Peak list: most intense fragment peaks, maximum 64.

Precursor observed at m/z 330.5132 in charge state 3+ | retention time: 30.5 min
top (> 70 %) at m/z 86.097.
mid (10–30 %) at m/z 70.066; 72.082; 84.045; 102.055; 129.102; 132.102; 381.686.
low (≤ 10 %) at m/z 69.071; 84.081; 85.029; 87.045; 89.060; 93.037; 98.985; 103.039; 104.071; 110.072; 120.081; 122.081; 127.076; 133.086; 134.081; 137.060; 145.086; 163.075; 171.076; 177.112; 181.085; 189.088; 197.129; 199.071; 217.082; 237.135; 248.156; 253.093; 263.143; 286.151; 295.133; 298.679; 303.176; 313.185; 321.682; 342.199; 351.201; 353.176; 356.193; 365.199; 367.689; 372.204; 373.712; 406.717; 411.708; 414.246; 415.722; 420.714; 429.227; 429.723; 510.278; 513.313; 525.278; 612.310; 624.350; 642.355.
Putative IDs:
  REKVESEL 99%
Modifications: none | Theoretical neutral mass: 988.5189 Da | Error: -1.2 ppm | Explained intensity: 54% | Bond coverage: 6 of 7 | Measured neutral mass: 988.518 Da
Annotation:
72.08	imm(V)
84.05	imm(E-H2O)
84.08	imm(K-NH3)
86.10	imm(L/I)
102.06	imm(E)
132.10	y1
189.09	int. ES-CO
199.07	int. ES-H2O
217.08	int. ES
248.16	b4-H2O^2
286.15	b2
321.68	b5^2
356.19	b6-H2O^2
365.20	b6^2
414.25	b3
420.71	b7-H2O^2
429.72	b7^2
513.31	b4
624.35	b5-H2O
642.36	b5

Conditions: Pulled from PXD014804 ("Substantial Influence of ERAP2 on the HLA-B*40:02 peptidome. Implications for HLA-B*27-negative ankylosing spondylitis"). Biological source: Homo sapiens. Experimental condition: strain: HMy2.C1R transfected with HLA-B*40:02; material: B lymphoblastoid cells; extract: HLA class I-bound peptides (W6/32 immunoaffinity, acid elution). The spectra come from peptides that were not subjected to protease digestion. Recorded with HCD fragmentation (instrument: Q Exactive).